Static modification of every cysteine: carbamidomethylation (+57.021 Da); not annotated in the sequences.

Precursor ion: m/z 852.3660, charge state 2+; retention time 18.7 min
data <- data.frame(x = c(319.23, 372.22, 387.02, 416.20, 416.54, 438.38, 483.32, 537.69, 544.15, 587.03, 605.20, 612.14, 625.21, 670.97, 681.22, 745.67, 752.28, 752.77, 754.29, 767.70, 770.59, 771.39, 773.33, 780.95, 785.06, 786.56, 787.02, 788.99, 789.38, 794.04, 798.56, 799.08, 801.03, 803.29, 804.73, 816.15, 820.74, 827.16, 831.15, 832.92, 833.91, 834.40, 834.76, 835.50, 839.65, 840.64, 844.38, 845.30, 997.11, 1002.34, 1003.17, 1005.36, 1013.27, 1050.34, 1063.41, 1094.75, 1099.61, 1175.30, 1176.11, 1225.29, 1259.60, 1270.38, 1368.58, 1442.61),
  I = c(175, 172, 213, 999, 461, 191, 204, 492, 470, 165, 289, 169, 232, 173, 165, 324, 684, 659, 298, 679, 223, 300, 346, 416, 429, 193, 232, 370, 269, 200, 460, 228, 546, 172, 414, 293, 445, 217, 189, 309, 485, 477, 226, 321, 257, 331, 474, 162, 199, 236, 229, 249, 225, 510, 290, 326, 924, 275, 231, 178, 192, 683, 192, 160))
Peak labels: 319.23 y3; 416.20 y4; 544.15 y6; 587.03 b5-H2O; 605.20 b5; 752.28 y16^2+; 773.33 y9; 788.99 b7; 844.38 y10; 845.30 y10 isotope; 1002.34 b10 or y12; 1099.61 y13; 1259.60 y14; 1442.61 b16
Putative peptide: AEDECPSAAAASGAPGSR - 99%
Modified residues: only the fixed ones
Share of listed intensity explained: 27%
Cleavages seen: 10 of 17
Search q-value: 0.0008
Protein match: PRKC apoptosis WT1 regulator protein (Pawr, Q925B0)
Location: 100-117
Organism: Mus musculus
Observed mass: 1702.717 Da

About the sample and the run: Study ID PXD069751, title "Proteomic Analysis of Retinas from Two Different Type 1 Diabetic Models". Material from Mus musculus was analysed. The sample: material: retina. Proteins were subjected to digestion with trypsin. Spectra were acquired by CID fragmentation; the instrument was Orbitrap Eclipse. Fragment masses are of low resolution, good to about 0.5 m/z.